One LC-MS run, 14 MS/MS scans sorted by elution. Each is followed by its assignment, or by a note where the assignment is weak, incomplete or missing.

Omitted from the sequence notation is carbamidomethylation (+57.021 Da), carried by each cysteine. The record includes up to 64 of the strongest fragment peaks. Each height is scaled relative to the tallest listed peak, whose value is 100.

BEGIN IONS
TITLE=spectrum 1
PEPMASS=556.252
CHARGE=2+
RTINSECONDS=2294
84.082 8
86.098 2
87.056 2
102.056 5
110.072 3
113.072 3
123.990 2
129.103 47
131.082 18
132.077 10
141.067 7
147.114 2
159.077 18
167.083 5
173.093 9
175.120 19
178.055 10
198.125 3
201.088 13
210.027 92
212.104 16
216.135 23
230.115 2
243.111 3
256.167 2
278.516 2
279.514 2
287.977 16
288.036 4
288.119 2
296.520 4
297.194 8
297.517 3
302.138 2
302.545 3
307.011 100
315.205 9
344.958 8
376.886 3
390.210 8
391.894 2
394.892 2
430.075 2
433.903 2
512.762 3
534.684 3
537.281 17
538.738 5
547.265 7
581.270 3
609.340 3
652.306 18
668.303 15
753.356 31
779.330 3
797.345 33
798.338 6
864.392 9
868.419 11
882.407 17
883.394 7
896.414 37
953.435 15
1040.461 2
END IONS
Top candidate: ASAETDFSQR
Est. probability: 99%
Close rivals: none in contention
Calculated monoisotopic mass: 1110.4942 Da
Explained peaks: 175.120: y1 | 390.210: y3 | 537.281: y4 | 652.306: y5 | 753.356: y6 | 882.407: y7 | 953.435: y8 | 1040.461: y9 | 159.077: b2 | 230.115: b3 | 864.392: y7-H2O | 141.067: b2-H2O | 212.104: b3-H2O | 131.082: a2 | 288.119: int SAE | 302.138: int AET | 102.056: imm. E
Probably co-isolated: SKVESSGFDR, 2+, precursor 556.27. Ions: 216.135: b2 | 315.205: b3 | 581.270: y5 | 668.303: y6 | 797.345: y7 | 896.414: y8

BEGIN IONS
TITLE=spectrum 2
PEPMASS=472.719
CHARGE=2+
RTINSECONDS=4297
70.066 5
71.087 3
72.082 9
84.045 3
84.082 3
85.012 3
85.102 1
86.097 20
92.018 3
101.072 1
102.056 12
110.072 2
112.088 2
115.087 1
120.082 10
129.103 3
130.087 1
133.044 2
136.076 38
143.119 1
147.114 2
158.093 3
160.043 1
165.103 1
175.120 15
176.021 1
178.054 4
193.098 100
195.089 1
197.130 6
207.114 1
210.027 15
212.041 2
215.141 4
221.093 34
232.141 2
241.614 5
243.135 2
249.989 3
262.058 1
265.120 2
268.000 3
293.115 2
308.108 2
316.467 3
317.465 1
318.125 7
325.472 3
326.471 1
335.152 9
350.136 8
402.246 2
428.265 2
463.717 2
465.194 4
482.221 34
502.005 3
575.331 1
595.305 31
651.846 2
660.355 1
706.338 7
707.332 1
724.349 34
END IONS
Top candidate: GYEIFCR
Est. probability: 99%
Close rivals: none in contention
Calculated monoisotopic mass: 943.4222 Da
Explained peaks: 175.120: y1 | 335.152: y2 | 482.221: y3 | 595.305: y4 | 724.349: y5 | 221.093: b2 | 350.136: b3 | 158.093: y1-NH3 | 318.125: y2-NH3 | 465.194: y3-NH3 | 706.338: y5-H2O | 193.098: a2 | 463.717: precursor-H2O++ | 215.141: int EI-CO | 243.135: int EI | 265.120: int YE-CO | 293.115: int YE | 308.108: int FC | 84.045: imm. E-H2O | 86.097: imm. L/I | 102.056: imm. E | 112.088: imm. R-NH3 | 120.082: imm. F | 133.044: imm. C(cam) | 136.076: imm. Y

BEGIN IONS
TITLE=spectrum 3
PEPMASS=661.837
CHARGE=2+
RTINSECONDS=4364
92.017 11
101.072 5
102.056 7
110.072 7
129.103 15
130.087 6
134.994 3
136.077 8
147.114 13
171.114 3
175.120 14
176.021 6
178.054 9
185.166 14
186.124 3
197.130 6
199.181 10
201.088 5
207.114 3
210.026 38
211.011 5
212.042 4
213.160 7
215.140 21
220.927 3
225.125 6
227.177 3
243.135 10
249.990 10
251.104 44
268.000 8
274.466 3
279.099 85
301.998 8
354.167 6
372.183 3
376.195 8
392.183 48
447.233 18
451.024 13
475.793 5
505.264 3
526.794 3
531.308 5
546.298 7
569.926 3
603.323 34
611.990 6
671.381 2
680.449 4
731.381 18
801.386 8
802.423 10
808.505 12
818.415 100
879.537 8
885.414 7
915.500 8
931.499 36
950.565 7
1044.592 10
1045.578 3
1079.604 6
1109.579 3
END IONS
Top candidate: DYLISQGVASNR
Est. probability: 99%
Close rivals: none in contention
Calculated monoisotopic mass: 1321.6626 Da
Explained peaks: 175.120: y1 | 376.195: y3 | 447.233: y4 | 546.298: y5 | 603.323: y6 | 731.381: y7 | 818.415: y8 | 931.499: y9 | 1044.592: y10 | 279.099: b2 | 392.183: b3 | 505.264: b4 | 801.386: y8-NH3 | 251.104: a2 | 171.114: int VA | 199.181: int LI-CO | 227.177: int LI | 101.072: imm. Q | 136.077: imm. Y

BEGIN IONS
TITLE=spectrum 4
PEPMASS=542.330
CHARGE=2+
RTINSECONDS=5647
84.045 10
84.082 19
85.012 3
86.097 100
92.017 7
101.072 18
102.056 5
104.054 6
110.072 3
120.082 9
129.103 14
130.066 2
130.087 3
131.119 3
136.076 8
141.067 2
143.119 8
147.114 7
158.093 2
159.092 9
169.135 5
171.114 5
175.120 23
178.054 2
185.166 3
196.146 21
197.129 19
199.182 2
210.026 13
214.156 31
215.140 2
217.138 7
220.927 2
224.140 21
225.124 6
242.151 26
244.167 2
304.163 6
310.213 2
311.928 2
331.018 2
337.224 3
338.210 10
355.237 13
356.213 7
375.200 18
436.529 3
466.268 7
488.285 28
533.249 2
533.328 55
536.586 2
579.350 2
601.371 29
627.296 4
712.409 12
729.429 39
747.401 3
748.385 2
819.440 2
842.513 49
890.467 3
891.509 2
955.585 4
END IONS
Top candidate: QLLQLLAER
Est. probability: 99%
Close rivals: none in contention
Calculated monoisotopic mass: 1082.6448 Da
Explained peaks: 175.120: y1 | 304.163: y2 | 375.200: y3 | 488.285: y4 | 601.371: y5 | 729.429: y6 | 842.513: y7 | 242.151: b2 | 355.237: b3 | 158.093: y1-NH3 | 712.409: y6-NH3 | 356.213: y6-H2O++ | 224.140: b2-H2O | 225.124: b2-NH3 | 337.224: b3-H2O | 338.210: b3-NH3 | 466.268: b4-NH3 | 579.350: b5-NH3 | 101.072: a1 | 214.156: a2 | 533.328: precursor-H2O++ | 84.045: imm. E-H2O | 86.097: imm. L/I | 102.056: imm. E

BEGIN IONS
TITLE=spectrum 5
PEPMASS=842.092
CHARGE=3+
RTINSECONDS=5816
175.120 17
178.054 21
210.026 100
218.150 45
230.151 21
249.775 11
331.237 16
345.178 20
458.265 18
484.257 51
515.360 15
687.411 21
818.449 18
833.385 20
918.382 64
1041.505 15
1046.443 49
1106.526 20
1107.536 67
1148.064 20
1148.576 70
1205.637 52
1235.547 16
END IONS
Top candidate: TKDIMSEGKTEVGTTQMGDAIIAK
Est. probability: 90%
Close rivals: none in contention
Calculated monoisotopic mass: 2523.2560 Da
Explained peaks: 218.150: y2 | 331.237: y3 | 515.360: y5 | 687.411: y7 | 818.449: y8 | 1205.637: y12 | 1148.064: y22++ | 230.151: b2 | 345.178: b3 | 458.265: b4

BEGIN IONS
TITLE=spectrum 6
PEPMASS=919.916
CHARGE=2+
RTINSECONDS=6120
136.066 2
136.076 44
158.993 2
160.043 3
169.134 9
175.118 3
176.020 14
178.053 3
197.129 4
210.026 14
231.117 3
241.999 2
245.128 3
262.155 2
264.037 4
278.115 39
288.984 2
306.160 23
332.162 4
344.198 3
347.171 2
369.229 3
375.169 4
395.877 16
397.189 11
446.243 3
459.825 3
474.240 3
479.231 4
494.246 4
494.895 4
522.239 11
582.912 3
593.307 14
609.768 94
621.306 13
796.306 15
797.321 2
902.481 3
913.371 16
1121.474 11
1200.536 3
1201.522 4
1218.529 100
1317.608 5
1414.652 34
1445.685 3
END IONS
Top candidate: GGYFPVPPIDSCQDMR
Est. probability: 99%
Close rivals: none in contention
Calculated monoisotopic mass: 1837.8127 Da
Explained peaks: 175.118: y1 | 306.160: y2 | 796.306: y6 | 1121.474: y9 | 1218.529: y10 | 609.768: y10++ | 1317.608: y11 | 1414.652: y12 | 278.115: b3 | 522.239: b5 | 621.306: b6 | 593.307: a6 | 169.134: int PV-CO | 197.129: int PV | 245.128: int FP | 344.198: int FPV | 136.076: imm. Y

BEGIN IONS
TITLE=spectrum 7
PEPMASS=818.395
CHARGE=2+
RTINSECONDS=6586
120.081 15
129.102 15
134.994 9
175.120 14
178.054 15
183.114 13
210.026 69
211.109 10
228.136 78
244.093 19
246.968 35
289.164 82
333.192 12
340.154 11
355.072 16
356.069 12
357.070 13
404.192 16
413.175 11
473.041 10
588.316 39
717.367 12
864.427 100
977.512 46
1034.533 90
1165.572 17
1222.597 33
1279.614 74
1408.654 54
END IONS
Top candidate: INEGGMGLFEAIDNR
Est. probability: 99%
Close rivals: none in contention
Calculated monoisotopic mass: 1634.7723 Da
Explained peaks: 175.120: y1 | 289.164: y2 | 404.192: y3 | 588.316: y5 | 864.427: y7 | 977.512: y8 | 1034.533: y9 | 1165.572: y10 | 1222.597: y11 | 1279.614: y12 | 1408.654: y13 | 228.136: b2 | 211.109: b2-NH3 | 340.154: b3-NH3 | 244.093: int NE | 120.081: imm. F

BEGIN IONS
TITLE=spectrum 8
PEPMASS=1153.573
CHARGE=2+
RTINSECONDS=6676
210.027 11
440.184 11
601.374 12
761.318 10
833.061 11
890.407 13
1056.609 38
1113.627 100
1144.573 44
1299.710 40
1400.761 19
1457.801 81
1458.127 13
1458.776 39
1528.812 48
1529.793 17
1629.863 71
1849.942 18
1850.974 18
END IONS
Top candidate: QEAQGYTAGTWGPSASIALIER
Est. probability: 90%
Close rivals: none in contention
Calculated monoisotopic mass: 2305.1339 Da
Explained peaks: 601.374: y5 | 1056.609: y10 | 1113.627: y11 | 1299.710: y12 | 1400.761: y13 | 1457.801: y14 | 1528.812: y15 | 1629.863: y16 | 1849.942: y18 | 440.184: b4-NH3 | 761.318: b7-NH3 | 1144.573: precursor-H2O++

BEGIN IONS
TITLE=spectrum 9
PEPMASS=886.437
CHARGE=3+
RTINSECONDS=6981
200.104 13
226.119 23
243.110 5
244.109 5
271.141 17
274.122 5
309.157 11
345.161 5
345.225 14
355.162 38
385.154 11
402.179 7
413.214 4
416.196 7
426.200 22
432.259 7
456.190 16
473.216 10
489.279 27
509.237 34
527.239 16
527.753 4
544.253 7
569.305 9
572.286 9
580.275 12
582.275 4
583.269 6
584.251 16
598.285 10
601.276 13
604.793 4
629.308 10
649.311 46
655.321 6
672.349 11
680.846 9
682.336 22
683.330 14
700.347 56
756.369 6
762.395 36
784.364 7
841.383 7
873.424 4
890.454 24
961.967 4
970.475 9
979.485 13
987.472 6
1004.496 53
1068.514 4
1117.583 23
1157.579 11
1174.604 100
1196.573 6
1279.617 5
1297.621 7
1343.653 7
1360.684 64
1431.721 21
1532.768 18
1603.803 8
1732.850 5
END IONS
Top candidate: QAAMAAGVPQEATAWGLNQLCGSGLR
Est. probability: 99%
Close rivals: none in contention
Calculated monoisotopic mass: 2656.2850 Da
Explained peaks: 345.225: y3 | 432.259: y4 | 489.279: y5 | 649.311: y6 | 762.395: y7 | 890.454: y8 | 1004.496: y9 | 1117.583: y10 | 1174.604: y11 | 1360.684: y12 | 680.846: y12++ | 1431.721: y13 | 1532.768: y14 | 1603.803: y15 | 1732.850: y16 | 979.485: y18++ | 200.104: b2 | 271.141: b3 | 402.179: b4 | 473.216: b5 | 544.253: b6 | 601.276: b7 | 700.347: b8 | 1297.621: b14 | 873.424: y8-NH3 | 987.472: y9-NH3 | 1157.579: y11-NH3 | 1343.653: y12-NH3 | 970.475: y18-H2O++ | 385.154: b4-NH3 | 456.190: b5-NH3 | 583.269: b7-H2O | 584.251: b7-NH3 | 682.336: b8-H2O | 1279.617: b14-H2O | 672.349: a8 | 226.119: int PQ | 243.110: int NQ | 244.109: int WG | 274.122: int LC | 345.161: int AAMA | 355.162: int PQE | 413.214: int GLNQ | 416.196: int TAWG | 426.200: int PQEA | 598.285: int PQEATA

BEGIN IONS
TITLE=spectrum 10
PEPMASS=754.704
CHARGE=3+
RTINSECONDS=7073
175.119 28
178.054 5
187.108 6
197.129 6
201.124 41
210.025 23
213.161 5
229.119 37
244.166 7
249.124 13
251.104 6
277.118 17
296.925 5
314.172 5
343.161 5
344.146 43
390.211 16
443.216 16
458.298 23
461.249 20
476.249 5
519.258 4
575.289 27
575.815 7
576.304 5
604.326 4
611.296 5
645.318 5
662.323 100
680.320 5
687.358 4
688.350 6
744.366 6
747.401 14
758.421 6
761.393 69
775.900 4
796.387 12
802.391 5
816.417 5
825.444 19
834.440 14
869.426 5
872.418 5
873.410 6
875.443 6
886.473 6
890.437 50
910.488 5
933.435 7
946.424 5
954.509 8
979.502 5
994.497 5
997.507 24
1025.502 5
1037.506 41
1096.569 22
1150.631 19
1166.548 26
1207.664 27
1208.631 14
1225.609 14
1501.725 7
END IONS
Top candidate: FKAETGISYVEFEVSNASQR
Est. probability: 99%
Close rivals: none in contention
Calculated monoisotopic mass: 2261.0964 Da
Explained peaks: 175.119: y1 | 390.211: y3 | 461.249: y4 | 575.289: y5 | 662.323: y6 | 761.393: y7 | 890.437: y8 | 1037.506: y9 | 519.258: y9++ | 1166.548: y10 | 476.249: b4 | 747.401: b7 | 834.440: b8 | 997.507: b9 | 1096.569: b10 | 1225.609: b11 | 1501.725: b13 | 744.366: y7-NH3 | 872.418: y8-H2O | 873.410: y8-NH3 | 187.108: int VS | 201.124: int IS | 229.119: int VE | 249.124: int EF-CO | 251.104: int SY | 277.118: int EF

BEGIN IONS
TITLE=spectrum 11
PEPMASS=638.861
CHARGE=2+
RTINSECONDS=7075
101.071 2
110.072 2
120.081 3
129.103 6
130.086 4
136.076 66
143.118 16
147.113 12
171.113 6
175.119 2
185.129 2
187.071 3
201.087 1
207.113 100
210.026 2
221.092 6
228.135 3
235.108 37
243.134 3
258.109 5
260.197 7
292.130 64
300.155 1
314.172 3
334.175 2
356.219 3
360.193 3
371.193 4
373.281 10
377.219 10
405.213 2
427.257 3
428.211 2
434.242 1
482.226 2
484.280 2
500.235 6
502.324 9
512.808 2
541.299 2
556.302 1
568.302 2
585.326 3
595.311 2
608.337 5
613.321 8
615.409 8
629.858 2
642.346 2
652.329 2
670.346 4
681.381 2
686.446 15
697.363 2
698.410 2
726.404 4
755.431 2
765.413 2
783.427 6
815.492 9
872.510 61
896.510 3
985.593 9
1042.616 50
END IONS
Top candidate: AYGLGEALELLK
Est. probability: 50%
Close rivals: AYGLGEAIELLK (50%)
These differ only by I and L, which have the same mass.
Explained peaks (best match): 147.113: y1 | 260.197: y2 | 373.281: y3 | 502.324: y4 | 615.409: y5 | 686.446: y6 | 815.492: y7 | 872.510: y8 | 985.593: y9 | 1042.616: y10 | 235.108: b2 | 292.130: b3 | 405.213: b4 | 129.103: y1-H2O | 130.086: y1-NH3 | 512.808: y10-H2O++ | 207.113: a2 | 377.219: a4 | 629.858: precursor-H2O++ | 143.118: int GL-CO | 171.113: int GL | 185.129: int AL | 187.071: int GE | 201.087: int EA | 221.092: int YG | 228.135: int GLG | 243.134: int LE | 258.109: int GEA | 300.155: int LGE | 314.172: int EAL | 334.175: int YGL | 356.219: int LEL | 371.193: int LGEA | 427.257: int ALEL | 136.076: imm. Y

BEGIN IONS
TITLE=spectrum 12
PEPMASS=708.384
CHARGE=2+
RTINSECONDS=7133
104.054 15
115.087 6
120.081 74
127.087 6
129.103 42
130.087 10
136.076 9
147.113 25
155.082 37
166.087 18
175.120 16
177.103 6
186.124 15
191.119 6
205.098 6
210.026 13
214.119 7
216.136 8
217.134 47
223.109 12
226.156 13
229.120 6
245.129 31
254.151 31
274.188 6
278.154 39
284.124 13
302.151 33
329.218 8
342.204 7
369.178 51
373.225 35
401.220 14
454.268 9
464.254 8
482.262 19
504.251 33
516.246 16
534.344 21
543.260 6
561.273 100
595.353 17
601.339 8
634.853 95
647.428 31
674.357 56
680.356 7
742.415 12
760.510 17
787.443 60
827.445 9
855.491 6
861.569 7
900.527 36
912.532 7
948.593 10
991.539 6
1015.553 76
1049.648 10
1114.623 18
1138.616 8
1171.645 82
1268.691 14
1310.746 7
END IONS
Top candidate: FPGVDILLGPEMK
Est. probability: 99%
Close rivals: none in contention
Calculated monoisotopic mass: 1414.7530 Da
Explained peaks: 147.113: y1 | 278.154: y2 | 504.251: y4 | 561.273: y5 | 674.357: y6 | 787.443: y7 | 900.527: y8 | 1015.553: y9 | 1114.623: y10 | 1171.645: y11 | 1268.691: y12 | 634.853: y12++ | 245.129: b2 | 302.151: b3 | 401.220: b4 | 516.246: b5 | 742.415: b7 | 1138.616: b11 | 129.103: y1-H2O | 130.087: y1-NH3 | 543.260: y5-H2O | 217.134: a2 | 373.225: a4 | 127.087: int PG-CO | 155.082: int PG | 229.120: int DI | 254.151: int PGV | 284.124: int GPE | 342.204: int DIL | 369.178: int PGVD | 482.262: int PGVDI | 104.054: imm. M | 120.081: imm. F
Probably co-isolated: SKLPNNASPYTSTIIFLVR, 3+, precursor 707.73. Ions: 175.120: y1 | 216.136: b2 | 274.188: y2 | 329.218: b3 | 534.344: y4 | 647.428: y5 | 760.510: y6 | 948.593: y8

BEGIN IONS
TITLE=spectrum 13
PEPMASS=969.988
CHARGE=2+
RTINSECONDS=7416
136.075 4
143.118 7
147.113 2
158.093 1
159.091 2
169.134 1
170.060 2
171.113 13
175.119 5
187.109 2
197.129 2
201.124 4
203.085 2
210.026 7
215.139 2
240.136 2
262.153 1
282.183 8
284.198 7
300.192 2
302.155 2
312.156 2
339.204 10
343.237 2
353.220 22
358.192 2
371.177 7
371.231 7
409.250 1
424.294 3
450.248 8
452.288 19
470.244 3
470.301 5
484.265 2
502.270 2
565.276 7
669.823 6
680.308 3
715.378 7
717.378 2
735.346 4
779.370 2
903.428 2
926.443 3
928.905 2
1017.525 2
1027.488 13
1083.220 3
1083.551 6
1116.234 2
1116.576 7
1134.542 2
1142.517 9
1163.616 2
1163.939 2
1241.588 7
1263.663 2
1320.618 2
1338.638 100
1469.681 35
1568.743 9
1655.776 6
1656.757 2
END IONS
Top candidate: AVLSVMPVDTFVDDAFGR
Est. probability: 99%
Close rivals: none in contention
Calculated monoisotopic mass: 1937.9557 Da
Explained peaks: 175.119: y1 | 450.248: y4 | 565.276: y5 | 680.308: y6 | 779.370: y7 | 926.443: y8 | 1027.488: y9 | 1142.517: y10 | 1241.588: y11 | 1338.638: y12 | 669.823: y12++ | 1469.681: y13 | 735.346: y13++ | 1568.743: y14 | 1655.776: y15 | 171.113: b2 | 284.198: b3 | 371.231: b4 | 470.301: b5 | 158.093: y1-NH3 | 1320.618: y12-H2O | 353.220: b4-H2O | 452.288: b5-H2O | 143.118: a2 | 343.237: a4 | 169.134: int PV-CO | 187.109: int SV | 197.129: int PV | 201.124: int LS | 282.183: int VLS-H2O | 300.192: int VLS | 312.156: int PVD

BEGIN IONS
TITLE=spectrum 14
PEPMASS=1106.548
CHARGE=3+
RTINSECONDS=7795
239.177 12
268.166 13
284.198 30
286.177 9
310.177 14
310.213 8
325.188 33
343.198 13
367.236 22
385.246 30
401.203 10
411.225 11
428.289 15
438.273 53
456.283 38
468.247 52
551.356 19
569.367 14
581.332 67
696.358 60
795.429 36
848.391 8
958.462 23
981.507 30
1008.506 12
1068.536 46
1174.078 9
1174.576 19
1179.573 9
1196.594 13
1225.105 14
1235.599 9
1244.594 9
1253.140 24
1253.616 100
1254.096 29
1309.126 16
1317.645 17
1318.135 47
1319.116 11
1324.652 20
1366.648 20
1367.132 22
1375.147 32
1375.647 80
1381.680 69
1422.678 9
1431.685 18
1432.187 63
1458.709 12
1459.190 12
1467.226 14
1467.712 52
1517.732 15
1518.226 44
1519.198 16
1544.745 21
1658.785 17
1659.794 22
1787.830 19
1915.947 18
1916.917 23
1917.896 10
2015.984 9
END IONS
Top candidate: GLLTALDEGTANFVKENYGAGQSWVDLGTYK
Est. probability: 99%
Close rivals: none in contention
Calculated monoisotopic mass: 3316.6252 Da
Explained peaks: 310.177: y2 | 411.225: y3 | 468.247: y4 | 581.332: y5 | 696.358: y6 | 795.429: y7 | 981.507: y8 | 1068.536: y9 | 1196.594: y10 | 1253.616: y11 | 1324.652: y12 | 1381.680: y13 | 1544.745: y14 | 1658.785: y15 | 1787.830: y16 | 958.462: y17++ | 1174.078: y21++ | 1375.147: y25++ | 1431.685: y26++ | 1517.732: y28++ | 284.198: b3 | 385.246: b4 | 456.283: b5 | 569.367: b6 | 1179.573: y10-NH3 | 1235.599: y11-H2O | 1244.594: y23-NH3++ | 1309.126: y24-NH3++ | 1422.678: y26-H2O++ | 367.236: b4-H2O | 438.273: b5-H2O | 551.356: b6-H2O | 428.289: a5 | 268.166: int LTA-H2O | 286.177: int LTA | 401.203: int TALD | 1174.576: y21++ isotope | 1375.647: y25++ isotope | 1518.226: y28++ isotope | 1659.794: y15 isotope

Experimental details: The proteins were cleaved with trypsin. MS/MS acquired on Q Exactive.